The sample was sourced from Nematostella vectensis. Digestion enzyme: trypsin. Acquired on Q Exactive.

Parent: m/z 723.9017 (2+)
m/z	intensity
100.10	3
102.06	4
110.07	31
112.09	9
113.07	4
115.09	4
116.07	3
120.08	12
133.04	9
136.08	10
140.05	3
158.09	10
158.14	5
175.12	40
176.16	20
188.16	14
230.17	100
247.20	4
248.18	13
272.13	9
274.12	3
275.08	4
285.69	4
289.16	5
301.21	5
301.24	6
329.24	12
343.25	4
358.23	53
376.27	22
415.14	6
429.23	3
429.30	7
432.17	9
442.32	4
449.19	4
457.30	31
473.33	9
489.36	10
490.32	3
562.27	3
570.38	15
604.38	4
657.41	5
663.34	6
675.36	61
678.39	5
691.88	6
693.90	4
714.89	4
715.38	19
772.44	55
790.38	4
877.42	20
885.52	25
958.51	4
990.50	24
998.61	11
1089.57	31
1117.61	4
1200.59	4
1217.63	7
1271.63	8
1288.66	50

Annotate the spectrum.
175.12 y1 +R
289.16 y2 +N
449.19 y3 +C[+57.0215]
562.27 y4 +L
675.36 y5 +L
790.38 y6 +D
877.42 y7 +S
990.50 y8 +I
1089.57 y9 +V
358.23 b1 +[+229.1629]-Q
457.30 b2 +V
570.38 b3 +I
657.41 b4 +S
772.44 b5 +D
885.52 b6 +L
998.61 b7 +L
158.09 y1-NH3
272.13 y2-NH3
432.17 y3-NH3
429.30 a2
714.89 prec-H2O^2+
715.38 prec-NH3^2+
274.12 int LC[+57.0215]
275.08 int C[+57.0215]N
429.23 int ISDL
112.09 imm. R-NH3
133.04 imm. C(cam)
230.17 tag ion

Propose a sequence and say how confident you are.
{"[+229.1629]-QVISDLLC[+57.0215]NR": "high, 99%"}

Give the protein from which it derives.
DNA polymerase (NEMVEDRAFT_v1g233970, A7RH52), residues 853 to 862.

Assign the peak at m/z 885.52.
mz=885.52; ion=b6; description=the first 6 residues (QVISDL), charge 1+

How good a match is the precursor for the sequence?
The error is +1.7 ppm, given a calculated m/z of 723.9004.

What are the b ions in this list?
b1, b2, b3, b4, b5, b6 and b7.